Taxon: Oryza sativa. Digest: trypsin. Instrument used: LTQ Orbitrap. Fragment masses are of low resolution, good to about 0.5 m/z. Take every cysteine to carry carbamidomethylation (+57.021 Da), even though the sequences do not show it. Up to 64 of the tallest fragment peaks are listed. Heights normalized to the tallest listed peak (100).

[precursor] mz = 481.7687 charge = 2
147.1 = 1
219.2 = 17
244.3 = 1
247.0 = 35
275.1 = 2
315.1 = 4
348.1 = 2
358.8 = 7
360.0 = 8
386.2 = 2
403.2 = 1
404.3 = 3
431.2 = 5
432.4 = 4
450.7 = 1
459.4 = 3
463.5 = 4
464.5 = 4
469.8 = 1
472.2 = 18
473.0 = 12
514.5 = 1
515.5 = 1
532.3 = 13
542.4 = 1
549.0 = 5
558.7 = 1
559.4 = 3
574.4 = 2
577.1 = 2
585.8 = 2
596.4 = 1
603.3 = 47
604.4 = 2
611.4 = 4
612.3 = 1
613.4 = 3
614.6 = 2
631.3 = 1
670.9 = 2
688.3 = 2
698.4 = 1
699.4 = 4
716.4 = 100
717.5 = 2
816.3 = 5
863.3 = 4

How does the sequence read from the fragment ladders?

From precursor m/z 481.7687 and charge 2+, the neutral mass comes to 961.523 Da.

Reading from the C-terminal end, the y series starts at water plus a proton (19.018):
y? 404.3: +385.3 = a gap, not read here
y? 532.3: +128.0 = K/Q
y? 603.3: +71.0 = A
y? 716.4: +113.1 = L/I
y? 863.3: +146.9 = F
From: last y ion; to: whole peptide (MH+); difference: 99.2 = V

b ions in order from the N-terminus, measured from a proton (1.007):
b2 247.0: +246.0 = maybe D + M, or F + V, or M(+15.99) + V; order not shown
b3 360.0: +113.0 = L/I
b4 431.2: +71.2 = A
b5 559.4: +128.2 = K/Q
b7 816.3: +256.9 = maybe A + W, or C(+57.02) + P, or E + K/Q, or R + T; order not shown
Step from the last b ion to MH+ less water: 128.2 = K/Q

From these steps alone: VFLA(K/Q)[256.9](K/Q). Read L as L or I.

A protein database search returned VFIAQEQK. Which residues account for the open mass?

256.9 = EQ (calculated 257.101)
The peptide's calculated mass is 961.523 Da.

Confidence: confident
Interpreted peaks: 716.4 = y6; 603.3 = y5; 247.0 = b2; 219.2 = a2; 532.3 = y4; 473.0 = parent-H2O(2+); 360.0 = b3; 358.8 = y6(2+); 816.3 = b7; 431.2 = b4; 699.4 = y6-NH3; 863.3 = y7; 404.3 = y3; 559.4 = b5; 717.5 = y6 13C; 386.2 = y3-H2O; 604.4 = y5 13C